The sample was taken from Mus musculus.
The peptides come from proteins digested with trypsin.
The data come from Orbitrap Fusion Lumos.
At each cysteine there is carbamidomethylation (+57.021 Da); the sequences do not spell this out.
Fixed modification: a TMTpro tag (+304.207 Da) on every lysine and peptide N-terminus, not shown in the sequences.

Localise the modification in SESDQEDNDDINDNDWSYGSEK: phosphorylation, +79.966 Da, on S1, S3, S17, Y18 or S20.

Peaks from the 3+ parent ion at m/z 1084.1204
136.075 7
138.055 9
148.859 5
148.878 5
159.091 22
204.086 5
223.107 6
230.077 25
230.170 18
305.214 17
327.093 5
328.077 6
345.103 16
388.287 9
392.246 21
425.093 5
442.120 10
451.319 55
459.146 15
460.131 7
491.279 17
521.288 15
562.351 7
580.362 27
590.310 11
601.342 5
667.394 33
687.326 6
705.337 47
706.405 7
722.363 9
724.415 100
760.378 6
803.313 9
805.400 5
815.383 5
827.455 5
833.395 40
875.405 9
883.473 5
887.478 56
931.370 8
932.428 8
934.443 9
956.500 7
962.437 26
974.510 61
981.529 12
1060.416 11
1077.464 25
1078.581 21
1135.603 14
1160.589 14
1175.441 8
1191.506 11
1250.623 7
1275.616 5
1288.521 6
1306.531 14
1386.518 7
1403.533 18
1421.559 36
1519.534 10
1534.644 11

The observation of b1 at 392.246 and b2 at 521.288 is consistent with S3 and inconsistent with S1. The fragment evidence, y6 at 974.510, b6 at 1060.416 and y7 at 1160.589, agrees with S3 but not with S17. There is a fit between y5 at 887.478, y6 at 974.510 and y7 at 1160.589 and S3, and none between y5 at 887.478, y6 at 974.510 and y7 at 1160.589 and Y18. The site is S3: SES(ph)DQEDNDDINDNDWSYGSEK.

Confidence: 0.99
Annotated peaks: y1 +K (451.319), y2 +E (580.362), y3 +S (667.394), y4 +G (724.415), y5 +Y (887.478), y6 +S (974.510), y7 +W (1160.589), y8 +D (1275.616), b1 +S (392.246), b2 +E (521.288), b4 +S(ph)D (803.313), b5 +Q (931.370), b6 +E (1060.416), b7 +D (1175.441), b10 +NDD (1519.534), y2-18 (562.351), y4-18 (706.405), y6-18 (956.500), b3-98 (590.310), b4-98 (705.337), b5-98 (833.395), b6-98 (962.437), b7-98 (1077.464), b8-98 (1191.506), b9-98 (1306.531), b10-98 (1421.559), b11-98 (1534.644), DN internal (230.077), DND internal (345.103), NDND internal (459.146), DNDD internal (460.131), immonium Y (136.075), immonium W (159.091), intact tag (305.214)